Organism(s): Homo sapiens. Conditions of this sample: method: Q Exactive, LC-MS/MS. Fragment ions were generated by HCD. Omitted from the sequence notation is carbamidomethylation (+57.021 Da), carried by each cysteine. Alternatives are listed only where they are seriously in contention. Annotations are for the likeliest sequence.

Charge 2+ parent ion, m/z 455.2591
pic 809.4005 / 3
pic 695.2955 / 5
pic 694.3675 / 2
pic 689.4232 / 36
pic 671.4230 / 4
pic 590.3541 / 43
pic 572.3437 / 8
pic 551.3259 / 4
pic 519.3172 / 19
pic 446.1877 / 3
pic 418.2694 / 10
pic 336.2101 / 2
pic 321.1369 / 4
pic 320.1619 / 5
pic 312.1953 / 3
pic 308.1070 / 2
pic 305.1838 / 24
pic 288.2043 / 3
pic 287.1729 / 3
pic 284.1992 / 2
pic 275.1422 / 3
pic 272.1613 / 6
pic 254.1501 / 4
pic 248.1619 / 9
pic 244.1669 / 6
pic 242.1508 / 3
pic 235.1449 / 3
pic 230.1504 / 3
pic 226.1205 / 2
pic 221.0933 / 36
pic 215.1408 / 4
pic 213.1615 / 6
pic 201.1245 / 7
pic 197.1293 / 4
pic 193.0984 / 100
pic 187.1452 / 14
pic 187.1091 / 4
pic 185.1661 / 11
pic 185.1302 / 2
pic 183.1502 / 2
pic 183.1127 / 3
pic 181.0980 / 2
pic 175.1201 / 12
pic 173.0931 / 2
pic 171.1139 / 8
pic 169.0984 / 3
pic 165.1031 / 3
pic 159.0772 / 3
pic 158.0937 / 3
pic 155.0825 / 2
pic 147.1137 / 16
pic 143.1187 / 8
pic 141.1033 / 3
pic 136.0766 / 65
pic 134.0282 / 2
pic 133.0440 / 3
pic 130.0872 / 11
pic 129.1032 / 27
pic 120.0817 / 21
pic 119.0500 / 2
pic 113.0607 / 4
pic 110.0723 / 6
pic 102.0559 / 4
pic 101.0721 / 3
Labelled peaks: 193.10 -> a2; 136.08 -> Imm-Y; 590.35 -> y6; 221.09 -> b2; 689.42 -> y7; 129.10 -> y1-H2O; 305.18 -> y3; 519.32 -> y5; 147.11 -> y1; 187.15 -> internal TI-CO; 130.09 -> y1-NH3; 418.27 -> y4; 248.16 -> y2; 572.34 -> y6-H2O; 143.12 -> internal VA-CO; 171.11 -> internal VA; 201.12 -> y4-NH3++; 272.16 -> internal VAT; 320.16 -> b3; 254.15 -> internal VAT-H2O; 215.14 -> internal TI; 197.13 -> internal TI-H2O; 230.15 -> y2-H2O; 287.17 -> y3-H2O; 159.08 -> internal GT; 155.08 -> internal AT-H2O; 336.21 -> y7-H2O++; 173.09 -> internal AT
Hits: {"GYVATIGTK": "near certain, 99%"}
Chemical formula: C41H68N10O13; Mass error: +7.6 ppm; Bonds covered: 7 of 8; Protein match: Regucalcin (RGN, Q15493); Position in protein: 68-76